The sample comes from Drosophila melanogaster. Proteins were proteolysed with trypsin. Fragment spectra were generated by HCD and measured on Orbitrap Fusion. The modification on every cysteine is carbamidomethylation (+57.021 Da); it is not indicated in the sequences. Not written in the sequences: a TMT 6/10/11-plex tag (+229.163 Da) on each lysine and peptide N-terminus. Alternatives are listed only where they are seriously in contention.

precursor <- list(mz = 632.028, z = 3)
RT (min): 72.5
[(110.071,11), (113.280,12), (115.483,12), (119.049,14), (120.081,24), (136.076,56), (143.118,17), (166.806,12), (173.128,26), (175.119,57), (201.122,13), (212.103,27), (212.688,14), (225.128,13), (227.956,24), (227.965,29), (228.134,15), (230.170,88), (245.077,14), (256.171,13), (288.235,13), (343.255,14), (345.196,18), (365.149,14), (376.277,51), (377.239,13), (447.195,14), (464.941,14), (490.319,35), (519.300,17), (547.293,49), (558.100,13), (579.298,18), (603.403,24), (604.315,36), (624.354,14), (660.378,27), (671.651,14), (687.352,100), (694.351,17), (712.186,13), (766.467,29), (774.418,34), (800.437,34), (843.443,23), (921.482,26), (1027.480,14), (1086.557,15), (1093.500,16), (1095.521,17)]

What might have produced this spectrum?
DLNDLQTVYLNK
Reliability: confident
Competing matches: none found

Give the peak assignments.
y1 376.277 | y2 490.319 | y3 603.403 | y4 766.467 | b1 345.196 | b4 687.352 | b5 800.437 | Y immonium 136.076 | cleaved tag 230.170

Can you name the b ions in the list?
b1, b4 and b5.

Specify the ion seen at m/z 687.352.
m/z 687.352 is assigned as b4, that is, the first 4 residues (DLND), charge 1+.

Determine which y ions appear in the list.
y1, y2, y3 and y4.